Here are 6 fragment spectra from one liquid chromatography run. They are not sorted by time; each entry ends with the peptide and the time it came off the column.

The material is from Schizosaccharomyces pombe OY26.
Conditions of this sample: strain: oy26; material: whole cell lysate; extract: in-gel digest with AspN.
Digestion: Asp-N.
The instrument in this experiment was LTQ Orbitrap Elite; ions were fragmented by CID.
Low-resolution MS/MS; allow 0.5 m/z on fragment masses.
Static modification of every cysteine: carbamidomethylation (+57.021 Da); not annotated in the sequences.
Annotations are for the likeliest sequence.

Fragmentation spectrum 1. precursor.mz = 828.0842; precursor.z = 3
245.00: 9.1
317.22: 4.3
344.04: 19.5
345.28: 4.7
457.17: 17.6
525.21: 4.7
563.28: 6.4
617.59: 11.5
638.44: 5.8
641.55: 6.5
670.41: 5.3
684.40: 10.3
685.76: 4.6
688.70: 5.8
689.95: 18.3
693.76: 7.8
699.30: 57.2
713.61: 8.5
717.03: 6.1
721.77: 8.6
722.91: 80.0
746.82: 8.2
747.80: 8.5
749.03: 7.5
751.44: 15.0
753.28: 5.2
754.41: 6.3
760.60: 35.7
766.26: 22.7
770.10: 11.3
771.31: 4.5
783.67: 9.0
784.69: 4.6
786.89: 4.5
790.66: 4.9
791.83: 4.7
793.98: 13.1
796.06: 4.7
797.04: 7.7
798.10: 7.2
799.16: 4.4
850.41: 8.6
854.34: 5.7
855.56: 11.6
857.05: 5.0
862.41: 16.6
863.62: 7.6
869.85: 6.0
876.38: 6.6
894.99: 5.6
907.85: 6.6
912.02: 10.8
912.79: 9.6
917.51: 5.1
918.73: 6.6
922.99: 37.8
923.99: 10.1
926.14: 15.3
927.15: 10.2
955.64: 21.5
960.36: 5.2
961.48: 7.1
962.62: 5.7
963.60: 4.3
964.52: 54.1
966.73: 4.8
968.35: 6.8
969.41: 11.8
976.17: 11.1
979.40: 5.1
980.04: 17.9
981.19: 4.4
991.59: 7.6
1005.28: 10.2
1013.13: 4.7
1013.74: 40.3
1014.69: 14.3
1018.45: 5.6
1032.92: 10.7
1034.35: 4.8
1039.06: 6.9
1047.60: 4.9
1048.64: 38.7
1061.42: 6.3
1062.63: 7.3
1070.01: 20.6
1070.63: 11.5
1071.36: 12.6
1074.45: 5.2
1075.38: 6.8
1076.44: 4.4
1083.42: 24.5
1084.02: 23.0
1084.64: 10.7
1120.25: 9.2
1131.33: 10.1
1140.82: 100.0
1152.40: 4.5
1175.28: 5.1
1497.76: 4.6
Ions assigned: 317.22 [y3 +LQG], 525.21 [y5 +HA], 638.44 [y6 +L], 753.28 [y7 +D], 854.34 [y8 +T], 991.59 [y9 +H], 850.41 [y15++], 1013.74 [y18++ +VNI], 1070.01 [y19++ +L], 245.00 [b2 +DE], 344.04 [b3 +V], 457.17 [b4 +L], 670.41 [b6 +VN], 922.99 [b16++], 979.40 [b17++ +L], 699.30 [b18+++ +H], 1083.42 [b19++ +A], 722.91 [b19+++], 760.60 [b20+++ +L], 1131.33 [b20-H2O++], 746.82 [b13++ or y20+++]
Top hit: DEVLVNIKYTGVCHTDLHALQG, probability 99%
Eluted at 82.3 min

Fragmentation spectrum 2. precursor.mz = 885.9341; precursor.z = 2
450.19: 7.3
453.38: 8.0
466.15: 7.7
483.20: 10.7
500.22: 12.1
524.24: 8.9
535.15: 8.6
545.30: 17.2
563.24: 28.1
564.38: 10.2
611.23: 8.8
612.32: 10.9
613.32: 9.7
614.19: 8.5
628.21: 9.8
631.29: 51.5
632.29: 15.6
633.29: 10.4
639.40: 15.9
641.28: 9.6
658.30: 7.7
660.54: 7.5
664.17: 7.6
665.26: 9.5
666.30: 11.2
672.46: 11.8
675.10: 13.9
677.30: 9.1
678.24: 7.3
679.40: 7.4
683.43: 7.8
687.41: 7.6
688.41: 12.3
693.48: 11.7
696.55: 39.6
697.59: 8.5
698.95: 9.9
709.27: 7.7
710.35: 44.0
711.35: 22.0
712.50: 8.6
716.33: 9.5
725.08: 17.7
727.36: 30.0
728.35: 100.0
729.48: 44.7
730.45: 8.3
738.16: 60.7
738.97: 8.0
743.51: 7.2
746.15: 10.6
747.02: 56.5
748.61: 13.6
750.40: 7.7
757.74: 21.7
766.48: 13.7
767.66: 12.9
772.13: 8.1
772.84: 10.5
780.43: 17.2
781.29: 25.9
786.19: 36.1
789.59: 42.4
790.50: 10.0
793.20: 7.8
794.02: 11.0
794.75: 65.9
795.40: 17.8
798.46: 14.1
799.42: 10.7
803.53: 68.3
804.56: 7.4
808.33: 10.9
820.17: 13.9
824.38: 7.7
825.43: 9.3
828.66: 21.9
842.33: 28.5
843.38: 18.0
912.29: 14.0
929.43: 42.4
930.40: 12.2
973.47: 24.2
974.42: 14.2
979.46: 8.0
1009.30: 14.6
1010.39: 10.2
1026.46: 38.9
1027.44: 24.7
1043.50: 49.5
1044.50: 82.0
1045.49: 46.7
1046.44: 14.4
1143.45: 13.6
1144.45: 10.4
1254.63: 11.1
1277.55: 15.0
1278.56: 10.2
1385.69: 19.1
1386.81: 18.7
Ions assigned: 631.29 [y5], 728.35 [y6 +P], 842.33 [y7 +N], 973.47 [y8 +M], 1044.50 [y9 +A], 1143.45 [y10 +V], 1385.69 [y12 +NQ], 693.48 [y12++], 500.22 [b5], 628.21 [b6 +Q], 727.36 [b7 +V], 798.46 [b8 +A], 929.43 [b9 +M], 1043.50 [b10 +N], 1277.55 [b12 +PH], 696.55 [b13++ +N], 747.02 [b14++ +T], 803.53 [b15++ +I], 824.38 [y7-H2O], 483.20 [b5-NH3], 611.23 [b6-NH3], 709.27 [b7-H2O], 780.43 [b8-H2O], 710.35 [b7-NH3 or y6-H2O], 1026.46 [b10-NH3 or y9-H2O], 632.29 [y5 isotope], 729.48 [y6 isotope], 843.38 [y7 isotope], 930.40 [b9 isotope], 974.42 [y8 isotope], 1045.49 [y9 isotope], 1144.45 [y10 isotope], 1278.56 [b12 isotope], 1386.81 [y12 isotope]
Top hit: DAAKNQVAMNPHNTIF, probability 99%
Eluted at 68.9 min

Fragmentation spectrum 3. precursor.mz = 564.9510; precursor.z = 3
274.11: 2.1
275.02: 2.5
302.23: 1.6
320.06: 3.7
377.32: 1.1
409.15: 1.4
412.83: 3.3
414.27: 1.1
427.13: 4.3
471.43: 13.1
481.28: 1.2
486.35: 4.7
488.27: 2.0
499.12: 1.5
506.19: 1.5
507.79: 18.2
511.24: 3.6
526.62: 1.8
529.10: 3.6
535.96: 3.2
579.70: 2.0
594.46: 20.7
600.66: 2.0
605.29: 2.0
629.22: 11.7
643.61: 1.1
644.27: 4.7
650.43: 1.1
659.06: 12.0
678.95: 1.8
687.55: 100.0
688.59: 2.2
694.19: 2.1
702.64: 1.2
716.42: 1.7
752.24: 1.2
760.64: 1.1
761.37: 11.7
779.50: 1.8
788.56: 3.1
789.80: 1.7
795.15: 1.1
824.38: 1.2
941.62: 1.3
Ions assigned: 471.43 [y8++], 594.46 [y10++ +VF], 659.06 [y11++ +E], 687.55 [y12++ +G], 761.37 [y13++ +F], 507.79 [y13+++], 320.06 [b3 +DGF], 605.29 [b6 +GEV], 788.56 [b14++], 488.27 [b5-H2O]
Top hit: DGFGEVFPQHKYAVV, probability 99%
Eluted at 83.5 min

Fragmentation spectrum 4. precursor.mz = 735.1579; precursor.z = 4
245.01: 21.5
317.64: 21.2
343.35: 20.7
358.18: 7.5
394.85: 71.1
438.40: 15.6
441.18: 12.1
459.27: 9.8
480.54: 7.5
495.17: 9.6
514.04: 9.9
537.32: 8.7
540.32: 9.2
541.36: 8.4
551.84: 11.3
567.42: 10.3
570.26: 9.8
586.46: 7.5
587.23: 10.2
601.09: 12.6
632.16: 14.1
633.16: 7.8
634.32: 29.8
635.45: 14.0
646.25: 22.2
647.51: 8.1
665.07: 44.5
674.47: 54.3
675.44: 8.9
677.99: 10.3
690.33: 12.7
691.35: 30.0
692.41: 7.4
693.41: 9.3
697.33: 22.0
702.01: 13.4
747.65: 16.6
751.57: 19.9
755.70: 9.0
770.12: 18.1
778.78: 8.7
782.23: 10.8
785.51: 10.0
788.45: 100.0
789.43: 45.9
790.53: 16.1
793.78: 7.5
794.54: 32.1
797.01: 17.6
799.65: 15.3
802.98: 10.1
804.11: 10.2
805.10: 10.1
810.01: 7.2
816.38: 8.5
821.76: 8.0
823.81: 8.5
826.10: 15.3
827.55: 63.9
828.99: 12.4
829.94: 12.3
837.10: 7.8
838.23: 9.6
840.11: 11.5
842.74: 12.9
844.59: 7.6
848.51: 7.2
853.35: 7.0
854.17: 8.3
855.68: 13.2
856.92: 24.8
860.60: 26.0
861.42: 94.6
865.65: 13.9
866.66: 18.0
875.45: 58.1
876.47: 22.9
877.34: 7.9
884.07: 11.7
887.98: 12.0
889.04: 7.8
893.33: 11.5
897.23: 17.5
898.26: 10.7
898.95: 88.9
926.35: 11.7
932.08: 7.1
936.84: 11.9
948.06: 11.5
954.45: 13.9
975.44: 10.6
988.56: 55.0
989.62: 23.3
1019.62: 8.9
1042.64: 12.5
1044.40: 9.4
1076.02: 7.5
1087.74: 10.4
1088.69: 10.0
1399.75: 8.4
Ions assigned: 343.35 [y3 +PAR], 537.32 [y5 +GH], 634.32 [y6 +P], 317.64 [y6++], 691.35 [y7 +G], 788.45 [y8 +P], 394.85 [y8++], 875.45 [y9 +S], 438.40 [y9++], 988.56 [y10 +L], 1087.74 [y11 +V], 601.09 [y12++ +L], 665.07 [y13++ +K], 770.12 [y15++ +PL], 948.06 [y18++ +KLN], 794.54 [y22+++], 245.01 [b2 +DE], 358.18 [b3 +I], 459.27 [b4 +T], 1044.40 [b9], 1399.75 [b12 +KLN], 926.35 [b16++], 1076.02 [b19++ +VLS], 441.18 [b4-H2O], 635.45 [y6 isotope], 692.41 [y7 isotope], 789.43 [y8 isotope], 876.47 [y9 isotope], 989.62 [y10 isotope]
Top hit: DEITVDELEKLNPLKLVLSPGPGHPAR, probability 99%
Eluted at 108.5 min

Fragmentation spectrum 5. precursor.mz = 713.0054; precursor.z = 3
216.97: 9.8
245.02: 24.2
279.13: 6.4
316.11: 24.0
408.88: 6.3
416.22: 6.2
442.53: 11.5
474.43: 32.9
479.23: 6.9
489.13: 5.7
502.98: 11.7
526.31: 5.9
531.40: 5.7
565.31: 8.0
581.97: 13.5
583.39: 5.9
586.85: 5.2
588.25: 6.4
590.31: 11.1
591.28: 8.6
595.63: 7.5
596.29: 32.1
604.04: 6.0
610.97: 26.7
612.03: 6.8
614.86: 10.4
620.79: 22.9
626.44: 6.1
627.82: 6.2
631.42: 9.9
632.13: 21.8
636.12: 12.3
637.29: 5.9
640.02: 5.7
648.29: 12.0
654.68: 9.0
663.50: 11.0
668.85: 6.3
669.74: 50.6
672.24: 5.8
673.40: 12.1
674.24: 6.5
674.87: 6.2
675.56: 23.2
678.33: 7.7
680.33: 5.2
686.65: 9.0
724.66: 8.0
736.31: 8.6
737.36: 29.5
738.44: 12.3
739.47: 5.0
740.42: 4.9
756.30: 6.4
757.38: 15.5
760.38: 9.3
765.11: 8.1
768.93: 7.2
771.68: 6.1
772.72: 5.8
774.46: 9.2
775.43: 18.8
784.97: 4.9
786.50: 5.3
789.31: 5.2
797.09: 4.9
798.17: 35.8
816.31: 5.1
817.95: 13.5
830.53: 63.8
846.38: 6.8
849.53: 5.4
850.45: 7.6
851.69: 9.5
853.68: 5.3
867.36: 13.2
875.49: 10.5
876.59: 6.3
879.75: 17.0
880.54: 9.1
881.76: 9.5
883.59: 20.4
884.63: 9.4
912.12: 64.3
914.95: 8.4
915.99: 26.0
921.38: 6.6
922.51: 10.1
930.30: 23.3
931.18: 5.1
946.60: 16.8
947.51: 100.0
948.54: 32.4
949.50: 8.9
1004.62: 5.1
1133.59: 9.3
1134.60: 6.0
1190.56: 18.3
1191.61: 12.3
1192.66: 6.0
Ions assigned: 279.13 [y2 +M[+15.9949]L], 416.22 [y3 +H], 590.31 [y5 +SS], 737.36 [y6 +F], 947.51 [y8 +PL], 474.43 [y8++], 1133.59 [y10 +GE], 756.30 [y13++ +KIH], 245.02 [b2 +DE], 316.11 [b3 +A], 479.23 [b4 +Y], 867.36 [b7 +FKI], 1004.62 [b8 +H], 502.98 [b8++], 531.40 [b9++ +G], 1190.56 [b10 +E], 774.46 [b13++ +PLF], 817.95 [b14++ +S], 930.30 [b16++ +SH], 669.74 [b17+++ +M[+15.9949]], 736.31 [b6-H2O], 738.44 [y6 isotope], 948.54 [y8 isotope], 1134.60 [y10 isotope], 1191.61 [b10 isotope]
Top hit: DEAYFKIHGEPLFSSHM[+15.9949]L, probability 99%
Eluted at 84.5 min

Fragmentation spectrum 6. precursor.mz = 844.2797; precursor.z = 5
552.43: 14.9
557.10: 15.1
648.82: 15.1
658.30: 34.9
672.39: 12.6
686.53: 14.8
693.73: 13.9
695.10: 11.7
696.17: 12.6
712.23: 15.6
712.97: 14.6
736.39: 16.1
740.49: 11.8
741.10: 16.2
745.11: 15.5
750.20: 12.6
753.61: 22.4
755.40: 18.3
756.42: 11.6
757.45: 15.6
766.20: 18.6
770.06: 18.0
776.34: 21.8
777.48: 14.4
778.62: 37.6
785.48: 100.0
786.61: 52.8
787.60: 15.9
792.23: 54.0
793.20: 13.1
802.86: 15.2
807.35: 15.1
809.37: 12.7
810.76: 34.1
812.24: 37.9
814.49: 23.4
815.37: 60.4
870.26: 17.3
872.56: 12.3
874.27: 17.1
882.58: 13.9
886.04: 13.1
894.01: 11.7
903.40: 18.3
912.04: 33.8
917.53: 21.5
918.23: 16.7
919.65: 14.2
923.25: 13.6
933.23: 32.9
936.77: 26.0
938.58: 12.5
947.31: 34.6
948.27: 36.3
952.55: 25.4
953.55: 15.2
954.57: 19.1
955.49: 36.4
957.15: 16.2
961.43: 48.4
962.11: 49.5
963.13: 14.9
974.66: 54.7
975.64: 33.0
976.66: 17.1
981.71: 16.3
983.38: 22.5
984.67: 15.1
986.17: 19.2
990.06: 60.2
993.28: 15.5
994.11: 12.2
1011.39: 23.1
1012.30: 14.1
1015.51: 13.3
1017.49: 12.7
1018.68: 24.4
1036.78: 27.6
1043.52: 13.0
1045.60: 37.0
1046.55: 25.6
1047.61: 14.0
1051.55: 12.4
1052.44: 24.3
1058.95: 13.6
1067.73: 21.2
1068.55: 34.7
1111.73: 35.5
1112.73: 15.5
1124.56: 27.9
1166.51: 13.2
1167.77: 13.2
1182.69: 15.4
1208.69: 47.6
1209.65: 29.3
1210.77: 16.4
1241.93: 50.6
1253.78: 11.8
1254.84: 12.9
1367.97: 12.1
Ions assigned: 974.66 [y9], 1111.73 [y10 +H], 1182.69 [y11 +A], 1253.78 [y12 +A], 947.31 [y18++], 1011.39 [y19++ +K], 1067.73 [y20++ +L], 961.43 [y27+++], 672.39 [b6], 785.48 [b7 +L], 882.58 [b8 +P], 1045.60 [b9 +Y], 1208.69 [b10 +Y], 986.17 [b17++], 917.53 [y8 or b16++], 786.61 [b7 isotope], 975.64 [y9 isotope], 1046.55 [b9 isotope], 1112.73 [y10 isotope], 1209.65 [b10 isotope]
Top hit: DTAERVLPYYKSTIVPHILKGEKVLIAAHGNSLRALIM, probability 99%
Eluted at 95.3 min